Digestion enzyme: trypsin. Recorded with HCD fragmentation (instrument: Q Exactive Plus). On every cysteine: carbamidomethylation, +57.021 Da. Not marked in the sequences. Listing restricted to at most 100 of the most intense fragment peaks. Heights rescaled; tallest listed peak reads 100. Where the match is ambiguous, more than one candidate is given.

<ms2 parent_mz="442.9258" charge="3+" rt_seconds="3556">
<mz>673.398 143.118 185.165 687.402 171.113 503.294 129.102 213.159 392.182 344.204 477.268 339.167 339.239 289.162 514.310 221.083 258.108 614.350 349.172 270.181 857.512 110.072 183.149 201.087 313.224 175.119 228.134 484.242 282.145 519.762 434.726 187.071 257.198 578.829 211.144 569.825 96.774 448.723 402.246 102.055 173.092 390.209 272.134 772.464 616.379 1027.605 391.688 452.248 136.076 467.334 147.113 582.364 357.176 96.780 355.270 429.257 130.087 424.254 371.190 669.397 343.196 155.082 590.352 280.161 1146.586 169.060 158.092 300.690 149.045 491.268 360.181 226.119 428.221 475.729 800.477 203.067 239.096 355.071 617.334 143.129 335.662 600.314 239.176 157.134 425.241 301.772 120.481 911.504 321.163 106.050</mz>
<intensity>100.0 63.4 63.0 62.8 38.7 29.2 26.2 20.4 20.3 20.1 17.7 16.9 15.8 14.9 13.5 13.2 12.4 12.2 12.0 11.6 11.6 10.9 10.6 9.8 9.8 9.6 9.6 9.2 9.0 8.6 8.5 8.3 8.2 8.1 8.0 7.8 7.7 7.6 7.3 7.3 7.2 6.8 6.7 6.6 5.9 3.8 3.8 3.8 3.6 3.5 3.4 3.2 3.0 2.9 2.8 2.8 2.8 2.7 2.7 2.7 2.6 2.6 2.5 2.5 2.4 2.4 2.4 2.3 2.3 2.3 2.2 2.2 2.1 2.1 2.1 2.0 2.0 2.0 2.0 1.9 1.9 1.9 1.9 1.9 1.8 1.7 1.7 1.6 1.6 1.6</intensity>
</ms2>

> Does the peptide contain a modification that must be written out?
None.

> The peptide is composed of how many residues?
Its length is 13 residues.

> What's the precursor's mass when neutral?
By the relation M = (m/z − 1.00728) × 3, M is 1325.756 Da.

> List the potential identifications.
VAEGLGLPIKKDS
Confidence: confident, 99%

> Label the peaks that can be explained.
102.055 is imm E, 106.050 is y1, 143.118 is a2, 171.113 is b2, 203.067 is y2-H2O, 228.134 is internal-GLG, 258.108 is internal-AEG, 282.145 is b3-H2O, 339.167 is b4-H2O, 339.239 is internal-PIK, 344.204 is y6^2, 349.172 is y3, 357.176 is b4, 371.190 is internal-AEGL, 429.257 is y8^2, 452.248 is b5-H2O, 467.334 is internal-PIKK, 477.268 is y4, 514.310 is y10^2, 569.825 is y11-H2O^2, 578.829 is y11^2, 582.364 is internal-PIKKD, 590.352 is y5, 614.350 is y12^2, 669.397 is y6-H2O, 687.402 is y6, 800.477 is y7, 857.512 is y8, 1027.605 is y10
Probably mixed in: LVGIITNR/2 at m/z 443.28, with 175.119 is y1, 213.159 is b2, 270.181 is b3, 289.162 is y2, 390.209 is y3, 503.294 is y4, 616.379 is y5, 673.398 is y6, 772.464 is y7